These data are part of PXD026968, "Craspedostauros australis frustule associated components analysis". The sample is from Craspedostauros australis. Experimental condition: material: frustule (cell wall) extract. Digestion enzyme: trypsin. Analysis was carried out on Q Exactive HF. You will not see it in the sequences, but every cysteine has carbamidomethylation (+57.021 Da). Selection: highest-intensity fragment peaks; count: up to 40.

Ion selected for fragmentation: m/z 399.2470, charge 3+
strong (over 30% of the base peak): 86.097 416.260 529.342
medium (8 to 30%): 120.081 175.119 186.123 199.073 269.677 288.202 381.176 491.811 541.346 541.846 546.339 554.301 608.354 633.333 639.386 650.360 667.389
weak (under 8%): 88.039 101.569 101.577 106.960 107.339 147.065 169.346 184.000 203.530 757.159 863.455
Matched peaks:
- y1, 175.12
- y2, 288.20
- y3, 416.26
- y4, 529.34
- y8 2+, 491.81
- y9 2+, 541.35
- b5, 554.30
- b6, 667.39
- b6-NH3, 650.36
- a2, 186.12
- imm(L/I), 86.10
- y9 2+ isotope, 541.85
Suggested sequence: NVRPSLLQIR
ID confidence: very strong, 99%
Modified residues: none
Formula: C52H94N18O14
Bonds covered: 7 of 9
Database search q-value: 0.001
Protein: PCI domain-containing protein (CAUS1442_LOCUS7245, A0A7R9WVC2)
Residues: 46-55
Protein's organism: Craspedostauros australis
Precursor neutral mass: 1194.719 Da